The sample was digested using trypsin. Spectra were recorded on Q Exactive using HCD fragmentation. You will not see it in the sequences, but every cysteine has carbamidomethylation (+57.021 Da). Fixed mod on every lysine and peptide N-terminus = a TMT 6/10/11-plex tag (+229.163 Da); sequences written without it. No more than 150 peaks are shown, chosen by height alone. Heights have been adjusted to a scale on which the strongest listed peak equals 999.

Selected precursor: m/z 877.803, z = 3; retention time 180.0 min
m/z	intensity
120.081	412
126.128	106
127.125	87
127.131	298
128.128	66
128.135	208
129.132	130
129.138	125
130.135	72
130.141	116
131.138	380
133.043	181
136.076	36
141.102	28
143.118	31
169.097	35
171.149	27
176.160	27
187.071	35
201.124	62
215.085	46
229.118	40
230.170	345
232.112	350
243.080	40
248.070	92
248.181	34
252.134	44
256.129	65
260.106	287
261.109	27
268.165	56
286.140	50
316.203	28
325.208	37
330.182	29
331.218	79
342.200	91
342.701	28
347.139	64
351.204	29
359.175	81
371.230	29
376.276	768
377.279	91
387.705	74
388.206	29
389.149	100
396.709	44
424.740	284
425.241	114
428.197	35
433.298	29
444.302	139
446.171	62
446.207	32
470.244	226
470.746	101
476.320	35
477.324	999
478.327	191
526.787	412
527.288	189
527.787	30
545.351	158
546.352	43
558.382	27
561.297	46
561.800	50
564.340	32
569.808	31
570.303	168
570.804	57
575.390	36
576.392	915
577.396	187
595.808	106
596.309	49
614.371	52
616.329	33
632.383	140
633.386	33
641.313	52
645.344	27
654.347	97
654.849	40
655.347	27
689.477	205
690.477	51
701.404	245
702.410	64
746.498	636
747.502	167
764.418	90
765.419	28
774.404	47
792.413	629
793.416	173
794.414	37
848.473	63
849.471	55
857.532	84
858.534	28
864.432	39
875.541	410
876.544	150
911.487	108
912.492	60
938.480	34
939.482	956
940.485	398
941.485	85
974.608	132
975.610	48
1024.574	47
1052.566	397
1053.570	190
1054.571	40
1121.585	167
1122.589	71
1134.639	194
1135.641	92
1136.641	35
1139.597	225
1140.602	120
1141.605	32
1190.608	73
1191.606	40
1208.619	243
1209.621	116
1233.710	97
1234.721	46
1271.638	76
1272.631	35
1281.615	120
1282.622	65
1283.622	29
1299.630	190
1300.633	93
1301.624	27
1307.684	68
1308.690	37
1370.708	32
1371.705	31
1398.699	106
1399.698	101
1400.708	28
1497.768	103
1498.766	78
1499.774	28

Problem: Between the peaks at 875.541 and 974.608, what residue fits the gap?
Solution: The residue mass of valine (V) is 99.068, which matches the gap of 99.067.

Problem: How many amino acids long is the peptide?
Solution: It contains 19 residues.

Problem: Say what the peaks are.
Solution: 376.28 y1+, 477.32 y2+, 576.39 y3+, 689.48 y4+, 746.50 y5+, 875.54 y6+, 974.61 y7+, 1134.64 y8+, 1233.71 y9+, 331.22 b1+, 444.30 b2+, 545.35 b3+, 632.38 b4+, 792.41 b5+, 939.48 b6+, 1052.57 b7+, 1139.60 b8+, 1299.63 b9+, 1398.70 b10+, 1497.77 b11+, 558.38 y3-H2O+, 857.53 y6-H2O+, 911.49 y14-H2O++, 614.37 b4-H2O+, 774.40 b5-H2O+, 1121.59 b8-H2O+, 1281.62 b9-H2O+, 764.42 a5+, 1024.57 a7+, 1271.64 a9+, 1370.71 a10+, 187.07 internal EG, 201.12 internal LS, 229.12 internal VE, 232.11 internal CV-CO, 248.07 internal SC, 260.11 internal CV, 286.14 internal VEG, 347.14 internal SCV, 359.18 internal CVV, 371.23 internal GIVT, 389.15 internal CVE, 446.17 internal CVEG, 446.21 internal SCVV, 120.08 immonium F, 133.04 immonium C(cam), 230.17 whole tag, 126.13 tag reporter, 127.13 tag reporter, 127.13 tag reporter, 128.13 tag reporter, 128.14 tag reporter, 129.13 tag reporter, 129.14 tag reporter, 130.14 tag reporter, 130.14 tag reporter, 131.14 tag reporter, 261.11 internal CV 13C, 377.28 y1+ 13C, 478.33 y2+ 13C, 546.35 b3+ 13C, 577.40 y3+ 13C, 633.39 b4+ 13C, 690.48 y4+ 13C, 747.50 y5+ 13C, 765.42 a5+ 13C, 793.42 b5+ 13C, 794.41 b5+ 13C2, 858.53 y6-H2O+ 13C, 876.54 y6+ 13C, 940.49 b6+ 13C, 941.49 b6+ 13C2, 975.61 y7+ 13C, 1053.57 b7+ 13C, 1054.57 b7+ 13C2, 1122.59 b8-H2O+ 13C, 1135.64 y8+ 13C, 1136.64 y8+ 13C2, 1140.60 b8+ 13C, 1141.61 b8+ 13C2, 1234.72 y9+ 13C, 1272.63 a9+ 13C, 1282.62 b9-H2O+ 13C, 1283.62 b9-H2O+ 13C2, 1300.63 b9+ 13C, 1371.71 a10+ 13C, 1399.70 b10+ 13C, 1400.71 b10+ 13C2, 1498.77 b11+ 13C, 1499.77 b11+ 13C2

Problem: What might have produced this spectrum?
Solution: TLTSCFLSCVVCVEGIVTK (prob. 99%)

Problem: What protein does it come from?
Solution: DNA replication licensing factor MCM3 (MCM3, P25205), residues 115 to 133.

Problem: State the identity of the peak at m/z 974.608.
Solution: Ion y7+ is the peak at m/z 974.608: the last 7 residues (VEGIVTK), charge 1+.

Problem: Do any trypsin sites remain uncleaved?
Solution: Missed cleavages: none.